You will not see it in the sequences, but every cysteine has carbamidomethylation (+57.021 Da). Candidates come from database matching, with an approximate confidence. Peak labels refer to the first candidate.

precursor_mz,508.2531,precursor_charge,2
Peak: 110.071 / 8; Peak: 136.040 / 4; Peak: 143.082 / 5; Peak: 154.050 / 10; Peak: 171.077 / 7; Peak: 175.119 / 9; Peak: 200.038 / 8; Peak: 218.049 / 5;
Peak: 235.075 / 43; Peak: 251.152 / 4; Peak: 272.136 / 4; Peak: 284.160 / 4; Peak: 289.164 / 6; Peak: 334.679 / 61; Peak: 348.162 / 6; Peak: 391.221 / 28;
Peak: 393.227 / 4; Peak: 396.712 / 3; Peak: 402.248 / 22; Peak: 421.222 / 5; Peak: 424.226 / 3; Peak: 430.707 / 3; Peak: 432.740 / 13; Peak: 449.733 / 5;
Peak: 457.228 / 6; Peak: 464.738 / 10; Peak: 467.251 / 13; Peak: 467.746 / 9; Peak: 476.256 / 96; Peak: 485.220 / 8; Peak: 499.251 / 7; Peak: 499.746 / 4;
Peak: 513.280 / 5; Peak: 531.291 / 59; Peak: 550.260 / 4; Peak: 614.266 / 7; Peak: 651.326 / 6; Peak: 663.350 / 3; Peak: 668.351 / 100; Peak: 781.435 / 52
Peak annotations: 668.351 = y(5), 476.256 = precursor-CH4SO++, 334.679 = y(5)++, 531.291 = y(4), 781.435 = y(6), 235.075 = b(2), 391.221 = y(6)++, 402.248 = y(3), 432.740 = y(7)-CH4SO++, 464.738 = y(7)++, 175.119 = y(1), 485.220 = b(4), 110.071 = H immonium, 614.266 = b(5), 171.077 = b(2)-CH4SO, 499.251 = precursor-H2O++, 289.164 = y(2), 457.228 = a(4), 651.326 = y(5)-NH3, 348.162 = b(3), 513.280 = y(4)-H2O, 421.222 = b(4)-CH4SO, 284.160 = b(3)-CH4SO, 272.136 = y(2)-NH3, 251.152 = int. IH, 499.746 = precursor-NH3++, 663.350 = b(6)-CH4SO
Proposed sequence: SM(ox)IHELNR - very strong
PTMs: oxidation on M2
Formula: C41H70N14O14S
Calculated monoisotopic mass: 1014.4917 Da
Source protein: Translocon Sec61/SecY plug domain-containing protein (sec-61.a, O18239)
Observed mass: 1014.492 Da

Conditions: In terms of species, the sample is from Caenorhabditis elegans. Sample details: material: whole body; genotype: wild type; treatment: Pseudomonas lurida MYb11; time: 12 h post L4 (young adult); medium: peptone-free medium plates. Digested with trypsin. For these measurements the instrument was Orbitrap Fusion Lumos and fragmentation was done by HCD.